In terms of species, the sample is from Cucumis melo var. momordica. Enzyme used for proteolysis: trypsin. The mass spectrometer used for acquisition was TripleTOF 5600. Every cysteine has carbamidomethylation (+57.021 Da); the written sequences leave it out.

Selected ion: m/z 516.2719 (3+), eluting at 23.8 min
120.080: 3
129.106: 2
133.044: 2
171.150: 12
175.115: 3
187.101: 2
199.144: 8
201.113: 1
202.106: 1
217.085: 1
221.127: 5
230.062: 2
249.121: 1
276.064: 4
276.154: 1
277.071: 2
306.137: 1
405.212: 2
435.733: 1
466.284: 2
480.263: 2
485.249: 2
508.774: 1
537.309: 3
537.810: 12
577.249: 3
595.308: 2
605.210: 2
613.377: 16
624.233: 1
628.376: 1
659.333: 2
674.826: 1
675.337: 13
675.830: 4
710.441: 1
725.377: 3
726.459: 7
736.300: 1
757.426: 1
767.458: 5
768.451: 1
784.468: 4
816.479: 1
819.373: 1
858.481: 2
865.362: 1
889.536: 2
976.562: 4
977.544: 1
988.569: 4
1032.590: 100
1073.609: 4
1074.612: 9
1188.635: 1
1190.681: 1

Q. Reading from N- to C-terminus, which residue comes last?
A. Residue: arginine (R).

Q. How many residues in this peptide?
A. Number of residues: 13.

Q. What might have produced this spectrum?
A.
1. VVCDPSYLPNKVR (secure)

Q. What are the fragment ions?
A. 613.38: y5, 171.15: a2, 199.14: b2, 726.46: y6, 976.56: y8, 1073.61: y9, 537.31: y9^2, 889.54: y7, 133.04: immonium C(cam), 480.26: y8-17^2, 674.83: y11^2, 1188.64: y10

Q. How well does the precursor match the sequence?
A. Since the calculated m/z is 516.2731, the error works out to -2.2 ppm.